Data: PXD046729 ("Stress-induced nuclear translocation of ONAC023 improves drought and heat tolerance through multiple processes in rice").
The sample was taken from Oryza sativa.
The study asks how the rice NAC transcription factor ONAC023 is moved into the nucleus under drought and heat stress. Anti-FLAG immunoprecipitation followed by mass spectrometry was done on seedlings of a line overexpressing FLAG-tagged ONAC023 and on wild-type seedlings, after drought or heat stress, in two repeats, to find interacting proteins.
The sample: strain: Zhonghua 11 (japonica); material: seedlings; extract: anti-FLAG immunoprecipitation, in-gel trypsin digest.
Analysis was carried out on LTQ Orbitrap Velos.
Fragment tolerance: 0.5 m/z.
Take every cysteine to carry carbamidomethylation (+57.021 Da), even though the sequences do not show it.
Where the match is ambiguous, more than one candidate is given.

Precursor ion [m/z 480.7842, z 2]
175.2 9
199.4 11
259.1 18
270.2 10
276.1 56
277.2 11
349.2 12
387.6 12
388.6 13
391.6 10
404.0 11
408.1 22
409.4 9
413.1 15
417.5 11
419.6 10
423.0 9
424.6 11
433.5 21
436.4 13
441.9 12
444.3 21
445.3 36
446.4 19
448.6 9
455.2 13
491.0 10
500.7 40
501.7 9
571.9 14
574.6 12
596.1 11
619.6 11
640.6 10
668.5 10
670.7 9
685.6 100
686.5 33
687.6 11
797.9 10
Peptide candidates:
1) QM(+15.99)KK(+42.01)LVR	about even, 55%
2) QM(+15.99)K(+42.01)KLVR	about even, 40%
Observed mass: 959.554 Da
Peak identities (first sequence):
175.2,y1+
276.1,b2+
387.6,y3+
574.6,b4+
685.6,y5+
686.5,y5+ isotope